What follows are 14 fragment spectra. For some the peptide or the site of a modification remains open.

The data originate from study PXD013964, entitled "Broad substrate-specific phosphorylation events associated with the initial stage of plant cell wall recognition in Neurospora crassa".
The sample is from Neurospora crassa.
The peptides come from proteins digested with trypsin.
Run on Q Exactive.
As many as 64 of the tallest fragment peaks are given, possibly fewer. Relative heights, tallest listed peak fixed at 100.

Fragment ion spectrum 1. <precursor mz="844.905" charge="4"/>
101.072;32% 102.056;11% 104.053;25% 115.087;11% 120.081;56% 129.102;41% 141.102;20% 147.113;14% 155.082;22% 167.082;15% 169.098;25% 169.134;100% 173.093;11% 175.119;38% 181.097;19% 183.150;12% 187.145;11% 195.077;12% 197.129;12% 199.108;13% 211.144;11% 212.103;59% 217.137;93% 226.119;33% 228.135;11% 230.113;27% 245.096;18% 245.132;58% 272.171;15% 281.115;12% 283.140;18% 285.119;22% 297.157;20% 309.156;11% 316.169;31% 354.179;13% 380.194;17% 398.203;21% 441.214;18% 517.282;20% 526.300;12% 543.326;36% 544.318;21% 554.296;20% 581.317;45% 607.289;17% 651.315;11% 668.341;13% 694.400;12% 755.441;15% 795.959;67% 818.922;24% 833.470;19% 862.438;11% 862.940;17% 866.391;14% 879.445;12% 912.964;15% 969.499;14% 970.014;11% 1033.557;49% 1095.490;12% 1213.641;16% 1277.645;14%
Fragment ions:
y10 1033.557
y5 581.317
y1 175.119
imm. Q 101.072
imm. M 104.053
b6-H3PO4 554.296
y10++ 517.282
b5-H3PO4 441.214
y12-CH4SO 1213.641
y12 1277.645
b7-H3PO4 668.341
y6 694.400
Proposed sequence: S[+79.9663]GSLNINPNPAGPGAAPTMIASPM[+15.9949]PGGQLPATHR picked at isotope +1 - about even; or SGS[+79.9663]LNINPNPAGPGAAPTMIASPM[+15.9949]PGGQLPATHR picked at isotope +1 - less likely

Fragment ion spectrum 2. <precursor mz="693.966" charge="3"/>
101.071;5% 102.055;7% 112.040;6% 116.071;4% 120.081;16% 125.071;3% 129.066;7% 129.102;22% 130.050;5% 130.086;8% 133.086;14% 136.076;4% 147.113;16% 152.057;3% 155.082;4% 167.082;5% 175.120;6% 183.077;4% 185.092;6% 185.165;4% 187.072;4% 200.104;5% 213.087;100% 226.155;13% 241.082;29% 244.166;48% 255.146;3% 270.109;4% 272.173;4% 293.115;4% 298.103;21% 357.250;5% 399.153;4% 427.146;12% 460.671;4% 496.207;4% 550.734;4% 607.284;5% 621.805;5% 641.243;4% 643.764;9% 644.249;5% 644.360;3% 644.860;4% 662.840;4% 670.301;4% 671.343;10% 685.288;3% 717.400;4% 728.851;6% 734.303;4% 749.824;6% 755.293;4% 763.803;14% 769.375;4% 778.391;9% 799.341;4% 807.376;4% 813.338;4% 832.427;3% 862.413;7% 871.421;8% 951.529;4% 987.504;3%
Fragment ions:
y1-H2O 129.102
y1 147.113
imm. F 120.081
y1-NH3 130.086
b7 862.413
a1 102.055
y6 813.338
Proposed sequence: EMVSRMKSEMGNHFTS[+79.9663]K picked at isotope +1 - less likely; or EMVSRMKSEMGNHFT[+79.9663]SK picked at isotope +1 - less likely; or EMVSRMKS[+79.9663]EMGNHFTSK picked at isotope +1 - less likely

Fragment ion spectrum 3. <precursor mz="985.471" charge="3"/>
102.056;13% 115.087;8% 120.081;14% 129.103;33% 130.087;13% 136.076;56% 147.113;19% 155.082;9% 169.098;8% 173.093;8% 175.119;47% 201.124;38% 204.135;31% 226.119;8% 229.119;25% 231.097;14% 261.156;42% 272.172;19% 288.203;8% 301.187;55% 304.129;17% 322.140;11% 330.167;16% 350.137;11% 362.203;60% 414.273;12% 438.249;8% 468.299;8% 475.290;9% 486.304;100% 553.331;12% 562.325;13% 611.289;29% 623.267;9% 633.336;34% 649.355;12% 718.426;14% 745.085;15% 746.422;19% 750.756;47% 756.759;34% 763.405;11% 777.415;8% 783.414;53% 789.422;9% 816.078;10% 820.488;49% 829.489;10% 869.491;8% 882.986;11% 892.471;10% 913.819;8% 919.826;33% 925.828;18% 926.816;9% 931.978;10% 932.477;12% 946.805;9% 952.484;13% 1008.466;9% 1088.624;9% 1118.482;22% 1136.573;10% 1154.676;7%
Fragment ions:
y4 486.304
imm. Y 136.076
y16-H3PO4++ 820.488
y1 175.119
b12-H3PO4 1118.482
b3-H2O 304.129
precursor-H3PO4+++ 952.484
y10-H3PO4++ 553.331
YAD internal 350.137
b3 322.140
PSRP internal 438.249
y2 288.203
Proposed sequence: ASYADPGSGRSS[+79.9663]PGPLAVPSRPVT[+79.9663]PTLR picked at isotope +1 - less likely; or ASYADPGSGRSS[+79.9663]PGPLAVPS[+79.9663]RPVTPTLR picked at isotope +1 - less likely; or ASYADPGS[+79.9663]GRSSPGPLAVPSRPVT[+79.9663]PTLR picked at isotope +1 - less likely

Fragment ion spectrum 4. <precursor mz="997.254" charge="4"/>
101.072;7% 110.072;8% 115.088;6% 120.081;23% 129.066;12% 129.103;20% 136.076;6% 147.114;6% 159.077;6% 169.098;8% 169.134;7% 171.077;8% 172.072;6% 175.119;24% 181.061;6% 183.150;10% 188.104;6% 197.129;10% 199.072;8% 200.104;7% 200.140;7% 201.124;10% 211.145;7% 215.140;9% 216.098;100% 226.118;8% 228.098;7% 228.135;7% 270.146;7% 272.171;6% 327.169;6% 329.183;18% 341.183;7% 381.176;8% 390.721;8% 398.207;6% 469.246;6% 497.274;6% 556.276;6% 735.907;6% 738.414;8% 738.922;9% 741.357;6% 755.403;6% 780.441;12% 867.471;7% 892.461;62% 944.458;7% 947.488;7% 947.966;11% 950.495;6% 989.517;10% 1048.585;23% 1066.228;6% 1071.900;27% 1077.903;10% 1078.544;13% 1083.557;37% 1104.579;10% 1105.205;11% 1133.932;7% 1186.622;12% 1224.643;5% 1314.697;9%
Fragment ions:
b2 216.098
y7 892.461
y19++ 1083.557
y1 175.119
imm. F 120.081
b3 329.183
LS internal 201.124
VP internal 197.129
y8 989.517
PL-CO internal 183.150
y11 1314.697
TL internal 215.140
b2-NH3 199.072
PQ internal 226.118
VP-CO internal 169.134
NL-CO internal 200.140
PL internal 211.145
imm. Q 101.072
NL internal 228.135
SA internal 159.077
b5-H2O 469.246
b6-H2O 556.276
a2 188.104
b4-H2O 398.207
Proposed sequence: TNLSASVPTLASERPLT[+79.9663]PGLDSRPEPVEPQFVNTQR picked at isotope +2 - less likely; or TNLSAS[+79.9663]VPTLASERPLTPGLDSRPEPVEPQFVNTQR picked at isotope +2 - less likely; or TNLSASVPTLAS[+79.9663]ERPLTPGLDSRPEPVEPQFVNTQR picked at isotope +2 - less likely; or TNLS[+79.9663]ASVPTLASERPLTPGLDSRPEPVEPQFVNTQR picked at isotope +2 - less likely

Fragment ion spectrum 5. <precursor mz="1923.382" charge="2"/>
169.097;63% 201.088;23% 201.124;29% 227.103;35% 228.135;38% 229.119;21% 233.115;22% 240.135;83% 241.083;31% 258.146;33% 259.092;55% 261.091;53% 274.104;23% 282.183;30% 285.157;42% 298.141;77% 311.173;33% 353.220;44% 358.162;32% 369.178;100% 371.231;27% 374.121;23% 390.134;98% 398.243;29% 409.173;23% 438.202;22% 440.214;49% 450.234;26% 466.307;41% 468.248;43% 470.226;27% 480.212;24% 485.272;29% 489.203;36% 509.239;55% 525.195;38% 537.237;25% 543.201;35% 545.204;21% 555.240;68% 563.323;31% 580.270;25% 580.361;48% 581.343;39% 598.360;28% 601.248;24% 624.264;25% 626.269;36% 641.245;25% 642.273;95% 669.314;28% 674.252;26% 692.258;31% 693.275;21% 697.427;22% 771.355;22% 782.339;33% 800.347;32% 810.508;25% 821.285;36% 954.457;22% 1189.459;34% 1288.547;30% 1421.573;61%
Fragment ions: -
Proposed sequence: no reliable match

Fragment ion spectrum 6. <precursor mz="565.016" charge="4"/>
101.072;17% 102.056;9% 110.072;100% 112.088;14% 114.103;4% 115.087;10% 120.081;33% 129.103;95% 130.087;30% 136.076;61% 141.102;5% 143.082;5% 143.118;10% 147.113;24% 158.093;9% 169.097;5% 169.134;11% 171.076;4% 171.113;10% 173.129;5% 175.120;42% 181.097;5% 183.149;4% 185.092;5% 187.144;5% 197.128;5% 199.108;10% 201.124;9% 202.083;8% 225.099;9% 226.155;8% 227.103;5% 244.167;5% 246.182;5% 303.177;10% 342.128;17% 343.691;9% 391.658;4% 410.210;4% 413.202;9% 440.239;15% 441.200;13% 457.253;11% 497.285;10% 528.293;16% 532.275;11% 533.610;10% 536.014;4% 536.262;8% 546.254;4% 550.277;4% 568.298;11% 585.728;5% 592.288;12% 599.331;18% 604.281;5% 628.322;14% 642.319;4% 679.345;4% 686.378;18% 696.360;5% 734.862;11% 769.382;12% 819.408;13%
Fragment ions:
imm. H 110.072
imm. Y 136.076
y1 175.120
a1 101.072
y3 440.239
imm. R-NH3 112.088
y4 568.298
y2 303.177
y1-NH3 158.093
imm. E 102.056
y5 696.360
b5-NH3 604.281
Proposed sequence: QLNHQPSREQVY[+79.9663]QQHQR picked at isotope +1 - about even; or QLNHQPS[+79.9663]REQVYQQHQR picked at isotope +1 - less likely

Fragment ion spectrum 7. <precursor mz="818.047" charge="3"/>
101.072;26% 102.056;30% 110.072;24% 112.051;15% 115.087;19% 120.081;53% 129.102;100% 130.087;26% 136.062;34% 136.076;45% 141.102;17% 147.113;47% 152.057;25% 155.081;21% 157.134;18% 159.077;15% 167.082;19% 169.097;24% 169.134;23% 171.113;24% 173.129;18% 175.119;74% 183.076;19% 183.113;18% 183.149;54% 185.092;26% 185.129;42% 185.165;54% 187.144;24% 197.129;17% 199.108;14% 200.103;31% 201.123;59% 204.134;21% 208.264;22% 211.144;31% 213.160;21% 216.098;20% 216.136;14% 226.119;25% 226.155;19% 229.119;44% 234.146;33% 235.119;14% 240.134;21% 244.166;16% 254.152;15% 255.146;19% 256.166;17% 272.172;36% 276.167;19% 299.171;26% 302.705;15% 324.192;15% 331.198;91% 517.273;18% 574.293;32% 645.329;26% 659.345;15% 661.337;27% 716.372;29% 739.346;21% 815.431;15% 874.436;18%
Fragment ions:
y1 175.119
b2 185.129
y2 272.172
y6 574.293
y8 716.372
y7 645.329
y2-NH3 255.146
a2 157.134
y5 517.273
b3 256.166
y9 815.431
Proposed sequence: ALAPPSPS[+79.9663]PSVGSVAS[+79.9663]AVAAGSGTPR picked at isotope +1 - less likely; or ALAPPS[+79.9663]PSPSVGSVAS[+79.9663]AVAAGSGTPR picked at isotope +1 - less likely; or ALAPPSPSPSVGS[+79.9663]VAS[+79.9663]AVAAGSGTPR picked at isotope +1 - less likely; or ALAPPSPSPS[+79.9663]VGSVAS[+79.9663]AVAAGSGTPR picked at isotope +1 - less likely

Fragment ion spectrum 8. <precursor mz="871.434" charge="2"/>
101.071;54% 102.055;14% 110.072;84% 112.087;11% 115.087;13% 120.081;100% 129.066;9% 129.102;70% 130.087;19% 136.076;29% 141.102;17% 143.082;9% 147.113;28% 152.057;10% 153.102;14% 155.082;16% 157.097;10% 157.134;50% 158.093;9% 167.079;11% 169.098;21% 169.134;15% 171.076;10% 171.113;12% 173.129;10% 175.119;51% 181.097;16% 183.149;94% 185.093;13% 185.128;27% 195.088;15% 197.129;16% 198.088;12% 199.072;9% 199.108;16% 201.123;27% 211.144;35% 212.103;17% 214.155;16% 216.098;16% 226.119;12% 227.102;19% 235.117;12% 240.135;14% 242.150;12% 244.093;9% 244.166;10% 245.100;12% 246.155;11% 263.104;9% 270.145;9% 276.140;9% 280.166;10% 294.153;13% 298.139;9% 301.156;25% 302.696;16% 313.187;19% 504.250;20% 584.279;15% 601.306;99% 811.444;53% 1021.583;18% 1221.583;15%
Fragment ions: -
Proposed sequence: none found

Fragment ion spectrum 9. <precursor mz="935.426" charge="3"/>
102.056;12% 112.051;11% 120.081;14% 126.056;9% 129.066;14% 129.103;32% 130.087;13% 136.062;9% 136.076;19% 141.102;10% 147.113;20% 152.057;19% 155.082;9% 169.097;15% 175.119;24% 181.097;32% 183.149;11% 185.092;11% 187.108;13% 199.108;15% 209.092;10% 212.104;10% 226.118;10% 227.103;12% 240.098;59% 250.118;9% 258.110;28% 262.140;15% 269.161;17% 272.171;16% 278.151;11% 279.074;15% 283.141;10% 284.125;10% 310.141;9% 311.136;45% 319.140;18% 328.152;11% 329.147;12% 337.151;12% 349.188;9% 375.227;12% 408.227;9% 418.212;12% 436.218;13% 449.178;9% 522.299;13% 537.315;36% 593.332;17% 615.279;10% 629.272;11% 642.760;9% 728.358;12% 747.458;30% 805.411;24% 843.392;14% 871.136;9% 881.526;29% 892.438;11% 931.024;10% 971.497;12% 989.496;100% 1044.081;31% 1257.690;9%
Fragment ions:
y5 537.315
y7 747.458
y1 175.119
y5++ 269.161
y2 272.171
b3-H2O++ 169.097
imm. E 102.056
y11++ 615.279
Proposed sequence: KPETGTIDLTGTDDEEDS[+79.9663]APLPPAPR picked at isotope +2 - less likely; or KPETGT[+79.9663]IDLTGTDDEEDSAPLPPAPR picked at isotope +2 - less likely; or KPET[+79.9663]GTIDLTGTDDEEDSAPLPPAPR picked at isotope +2 - less likely

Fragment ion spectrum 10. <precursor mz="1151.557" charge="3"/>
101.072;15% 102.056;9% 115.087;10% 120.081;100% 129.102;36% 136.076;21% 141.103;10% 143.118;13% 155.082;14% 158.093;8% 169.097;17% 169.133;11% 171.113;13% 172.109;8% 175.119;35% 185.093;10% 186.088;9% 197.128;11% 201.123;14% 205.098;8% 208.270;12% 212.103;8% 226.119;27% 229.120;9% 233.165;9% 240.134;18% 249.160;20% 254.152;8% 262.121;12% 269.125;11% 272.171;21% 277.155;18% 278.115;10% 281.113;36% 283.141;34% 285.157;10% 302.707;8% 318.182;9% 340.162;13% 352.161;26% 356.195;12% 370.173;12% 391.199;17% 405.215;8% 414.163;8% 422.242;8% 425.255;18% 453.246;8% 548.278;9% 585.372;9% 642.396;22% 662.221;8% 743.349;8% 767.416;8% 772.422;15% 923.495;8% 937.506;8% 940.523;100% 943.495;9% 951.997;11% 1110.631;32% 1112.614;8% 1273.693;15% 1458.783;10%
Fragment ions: -
Proposed sequence: none found

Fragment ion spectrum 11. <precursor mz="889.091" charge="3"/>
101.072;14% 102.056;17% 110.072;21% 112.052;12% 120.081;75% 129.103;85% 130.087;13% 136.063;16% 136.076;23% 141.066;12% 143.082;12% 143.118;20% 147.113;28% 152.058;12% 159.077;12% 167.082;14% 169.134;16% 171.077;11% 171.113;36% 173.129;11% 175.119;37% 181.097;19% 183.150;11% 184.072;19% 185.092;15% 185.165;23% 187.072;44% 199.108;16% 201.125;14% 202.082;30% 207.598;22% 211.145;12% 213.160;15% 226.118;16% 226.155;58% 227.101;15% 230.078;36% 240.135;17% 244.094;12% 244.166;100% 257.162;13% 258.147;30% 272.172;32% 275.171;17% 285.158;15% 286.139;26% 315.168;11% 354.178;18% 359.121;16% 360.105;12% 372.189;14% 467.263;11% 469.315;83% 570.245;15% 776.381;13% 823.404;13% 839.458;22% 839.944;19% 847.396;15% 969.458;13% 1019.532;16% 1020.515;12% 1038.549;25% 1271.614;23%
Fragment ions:
y2 244.166
y1-H2O 129.103
y4 469.315
y2-H2O 226.155
b2 171.113
y1 147.113
y9 1038.549
a2 143.118
b4-H2O 354.178
imm. E 102.056
PELDD internal 570.245
b3 285.158
b4 372.189
y1-NH3 130.087
a3 257.162
NSI internal 315.168
b5-H2O 467.263
Proposed sequence: VANSIVSKEPADM[+15.9949]ST[+79.9663]PELDDPKPK picked at isotope +1 - about even; or VANSIVSKEPADM[+15.9949]S[+79.9663]TPELDDPKPK picked at isotope +1 - less likely; or VANSIVS[+79.9663]KEPADM[+15.9949]STPELDDPKPK picked at isotope +1 - less likely

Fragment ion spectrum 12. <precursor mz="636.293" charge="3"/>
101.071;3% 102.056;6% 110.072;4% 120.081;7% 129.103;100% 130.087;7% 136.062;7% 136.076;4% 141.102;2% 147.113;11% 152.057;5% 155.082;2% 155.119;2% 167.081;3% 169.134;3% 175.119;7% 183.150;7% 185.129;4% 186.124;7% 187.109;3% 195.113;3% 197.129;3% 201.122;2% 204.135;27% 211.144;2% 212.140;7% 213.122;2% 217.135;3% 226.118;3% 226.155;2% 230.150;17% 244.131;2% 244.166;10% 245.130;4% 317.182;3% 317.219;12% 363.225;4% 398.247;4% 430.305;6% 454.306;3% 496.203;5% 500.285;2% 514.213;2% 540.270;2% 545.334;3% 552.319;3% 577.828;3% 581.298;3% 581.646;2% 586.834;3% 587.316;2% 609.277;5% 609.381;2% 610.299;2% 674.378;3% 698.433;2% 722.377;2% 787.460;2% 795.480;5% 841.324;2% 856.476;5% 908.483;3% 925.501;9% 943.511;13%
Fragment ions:
y1-H2O 129.103
y1 147.113
y2 244.166
imm. F 120.081
y1-NH3 130.087
imm. E 102.056
y7 795.480
imm. H 110.072
y7++ 398.247
y4 454.306
y2-H2O 226.155
y6 698.433
Proposed sequence: TSSHTTDT[+79.9663]AEPPFPIPK picked at isotope +1 - less likely; or TSSHTT[+79.9663]DTAEPPFPIPK picked at isotope +1 - less likely; or TSS[+79.9663]HTTDTAEPPFPIPK picked at isotope +1 - less likely; or TSSHT[+79.9663]TDTAEPPFPIPK picked at isotope +1 - less likely

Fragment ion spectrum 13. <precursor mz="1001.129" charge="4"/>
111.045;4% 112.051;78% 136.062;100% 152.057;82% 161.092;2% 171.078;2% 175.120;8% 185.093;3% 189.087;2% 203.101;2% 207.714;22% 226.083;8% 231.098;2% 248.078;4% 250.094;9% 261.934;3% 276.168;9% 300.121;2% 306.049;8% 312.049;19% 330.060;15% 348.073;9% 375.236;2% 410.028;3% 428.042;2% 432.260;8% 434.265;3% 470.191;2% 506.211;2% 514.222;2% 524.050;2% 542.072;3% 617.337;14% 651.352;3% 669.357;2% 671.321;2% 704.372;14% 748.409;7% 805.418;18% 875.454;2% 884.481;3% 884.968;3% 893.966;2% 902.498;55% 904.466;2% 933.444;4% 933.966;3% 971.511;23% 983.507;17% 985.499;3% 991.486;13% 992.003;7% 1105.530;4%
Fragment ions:
y8 805.418
y6 617.337
y7 704.372
y10 991.486
y2 276.168
y4 432.260
y1 175.120
y11 1105.530
b5 506.211
b2 189.087
a2 161.092
y3 375.236
b2-H2O 171.078
Proposed sequence: TSTTDVDEDDDEDS[+79.9663]DEENETTTENQNGETSGQGVTR picked at isotope +1 - less likely; or TSTTDVDEDDDEDSDEENET[+79.9663]TTENQNGETSGQGVTR picked at isotope +1 - less likely; or TSTTDVDEDDDEDSDEENETT[+79.9663]TENQNGETSGQGVTR picked at isotope +1 - less likely; or TSTTDVDEDDDEDSDEENETTT[+79.9663]ENQNGETSGQGVTR picked at isotope +1 - less likely

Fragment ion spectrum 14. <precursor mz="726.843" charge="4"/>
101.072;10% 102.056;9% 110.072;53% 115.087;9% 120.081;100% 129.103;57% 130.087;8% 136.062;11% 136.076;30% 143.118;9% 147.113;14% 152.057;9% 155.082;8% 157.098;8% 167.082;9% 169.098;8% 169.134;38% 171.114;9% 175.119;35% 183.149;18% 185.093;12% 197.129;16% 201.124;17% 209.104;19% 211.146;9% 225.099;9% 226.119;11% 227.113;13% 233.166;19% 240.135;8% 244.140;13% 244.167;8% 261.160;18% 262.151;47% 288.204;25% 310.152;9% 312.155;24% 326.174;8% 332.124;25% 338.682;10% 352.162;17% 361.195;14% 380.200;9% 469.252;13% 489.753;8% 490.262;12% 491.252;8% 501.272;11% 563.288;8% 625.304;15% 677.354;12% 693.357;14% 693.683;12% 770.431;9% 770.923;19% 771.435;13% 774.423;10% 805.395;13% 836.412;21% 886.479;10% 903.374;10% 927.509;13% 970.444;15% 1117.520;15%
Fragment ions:
imm. F 120.081
y2 262.151
y1 175.119
imm. Y 136.076
PVD internal 312.155
y14++ 836.412
y8 970.444
b6-H3PO4 625.304
b2 244.140
b2-NH3 227.113
b4 469.252
y4 490.262
b8-H2O 903.374
imm. Q 101.072
imm. E 102.056
DPL internal 326.174
Proposed sequence: SRPQSS[+79.9663]PTPVDPLSEKFSETYLDSR picked at isotope +1 - about even; or SRPQS[+79.9663]SPTPVDPLSEKFSETYLDSR picked at isotope +1 - less likely; or SRPQSSPT[+79.9663]PVDPLSEKFSETYLDSR picked at isotope +1 - less likely